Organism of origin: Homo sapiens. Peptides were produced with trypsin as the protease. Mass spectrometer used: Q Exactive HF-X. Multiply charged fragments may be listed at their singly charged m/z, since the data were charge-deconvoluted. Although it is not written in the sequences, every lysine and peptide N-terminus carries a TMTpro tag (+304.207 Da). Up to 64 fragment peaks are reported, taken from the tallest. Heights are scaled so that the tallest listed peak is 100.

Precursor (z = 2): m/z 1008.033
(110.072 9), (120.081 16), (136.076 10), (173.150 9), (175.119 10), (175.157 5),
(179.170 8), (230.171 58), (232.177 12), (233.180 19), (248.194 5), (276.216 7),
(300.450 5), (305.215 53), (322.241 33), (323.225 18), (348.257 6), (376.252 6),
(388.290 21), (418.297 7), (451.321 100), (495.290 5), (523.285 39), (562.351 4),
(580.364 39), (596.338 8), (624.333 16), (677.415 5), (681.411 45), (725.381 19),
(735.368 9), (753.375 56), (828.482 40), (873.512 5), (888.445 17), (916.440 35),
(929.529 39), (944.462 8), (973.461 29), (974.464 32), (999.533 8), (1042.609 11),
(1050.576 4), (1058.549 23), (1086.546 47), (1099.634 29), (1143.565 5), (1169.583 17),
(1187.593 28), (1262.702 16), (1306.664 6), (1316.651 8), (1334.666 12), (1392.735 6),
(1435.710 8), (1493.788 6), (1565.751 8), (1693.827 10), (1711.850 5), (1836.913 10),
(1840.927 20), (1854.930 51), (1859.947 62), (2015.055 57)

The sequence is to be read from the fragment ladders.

The precursor sits at m/z 1008.033 with charge 2+, so the neutral mass is 2014.051 Da.

y ions in order from the C-terminus, measured from water plus a proton (19.018):
y1 451.321: +432.303 = K(+304.21)
y2 580.364: +129.043 = E
y3 681.411: +101.047 = T
y4 828.482: +147.071 = F
y5 929.529: +101.047 = T
y6 1042.609: +113.080 = L/I
y7 1099.634: +57.025 = G
y8 1262.702: +163.068 = Y
MH+ exceeds the last y ion by 752.36, corresponding to an unassigned stretch

The b series goes from the N-terminus, and its starting value is a proton (1.007):
b(n) 523.285: +522.278 = a gap consistent with A + M(+15.99), or M + S, after taking off the terminal +304.21
b(n) 624.333: +101.048 = T
b(n) 753.375: +129.042 = E
b(n) 916.440: +163.065 = Y
b(n) 973.461: +57.021 = G
b(n) 1086.546: +113.085 = L/I
b(n) 1187.593: +101.047 = T
b(n) 1334.666: +147.073 = F
b(n) 1435.710: +101.044 = T
The last b ion falls 561.34 short of MH+ minus water, which corresponds to a gap consistent with E + K(+304.21)

Result: <gap 522.278>TEYGLTFTEK, incomplete where a mass is shown. Each L may be isoleucine.

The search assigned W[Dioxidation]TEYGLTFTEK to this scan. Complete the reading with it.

[TMTpro]-W[Dioxidation] weighs 522.276, for the gap of 522.278.
Whole peptide: calculated 2014.054 Da, measured 2014.051.

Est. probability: 90%
Peaks accounted for: 451.32 (y1); 2015.06 (parent); 753.38 (b3); 305.22 (intact tag); 1086.55 (b6); 681.41 (y3); 828.48 (y4); 523.29 (b1); 580.36 (y2); 929.53 (y5); 916.44 (b4); 974.46 (b5 isotope); 1099.63 (y7); 973.46 (b5); 1187.59 (b7); 1058.55 (a6); 725.38 (a3); 1169.58 (b7-H2O); 888.45 (a4); 1262.70 (y8); 624.33 (b2); 120.08 (imm(F)); 1334.67 (b8); 1042.61 (y6); 136.08 (imm(Y)); 735.37 (b3-H2O); 1435.71 (b9); 999.53 (parent-NH3++); 1316.65 (b8-H2O); 596.34 (a2); 1306.66 (a8); 495.29 (a1); 562.35 (y2-H2O)